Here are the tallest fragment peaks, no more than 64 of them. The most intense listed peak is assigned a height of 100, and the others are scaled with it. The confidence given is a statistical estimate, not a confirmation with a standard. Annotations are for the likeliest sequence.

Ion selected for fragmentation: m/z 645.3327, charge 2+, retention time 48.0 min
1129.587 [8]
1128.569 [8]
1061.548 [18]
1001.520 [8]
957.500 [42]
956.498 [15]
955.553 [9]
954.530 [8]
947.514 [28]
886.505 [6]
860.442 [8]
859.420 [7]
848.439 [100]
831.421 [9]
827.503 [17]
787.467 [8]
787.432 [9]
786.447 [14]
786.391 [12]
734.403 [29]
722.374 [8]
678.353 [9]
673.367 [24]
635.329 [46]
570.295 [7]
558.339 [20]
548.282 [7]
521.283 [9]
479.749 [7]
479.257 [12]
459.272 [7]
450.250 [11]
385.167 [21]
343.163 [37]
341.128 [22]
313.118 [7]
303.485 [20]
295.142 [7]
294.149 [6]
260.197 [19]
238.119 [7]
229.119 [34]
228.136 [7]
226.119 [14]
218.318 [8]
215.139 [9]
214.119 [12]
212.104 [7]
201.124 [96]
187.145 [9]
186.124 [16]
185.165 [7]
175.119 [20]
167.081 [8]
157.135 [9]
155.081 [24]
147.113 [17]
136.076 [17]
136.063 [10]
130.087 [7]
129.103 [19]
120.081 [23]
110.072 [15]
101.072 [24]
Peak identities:
848.439	y7
201.124	a2
635.329	y5
343.163	b3
229.119	b2
734.403	y6
947.514	y8
101.072	immonium Q
120.081	immonium F
175.119	y1
1061.548	y9
186.124	NV-CO internal
214.119	NV internal
450.250	y3
831.421	y7-NH3
521.283	y4
228.136	LN internal
Peptide call: DLNVNVNAFQR (confident)
Modifications: none; Formula: C55H88N18O18; Error: -1.2 ppm; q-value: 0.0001; Protein's organism: Drosophila melanogaster; Measured neutral mass: 1288.651 Da; Order taken from the database: D1-L2, F9-Q10

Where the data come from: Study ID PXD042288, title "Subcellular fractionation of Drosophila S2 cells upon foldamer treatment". Species of origin: Drosophila melanogaster. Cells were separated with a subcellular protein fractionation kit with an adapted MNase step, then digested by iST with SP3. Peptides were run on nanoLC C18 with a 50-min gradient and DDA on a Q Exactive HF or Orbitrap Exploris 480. Recorded for this sample: material: cultured cells; medium: Schneider's Drosophila medium; time: 48 h. The digesting enzyme was trypsin. Acquisition: HCD on Q Exactive HF.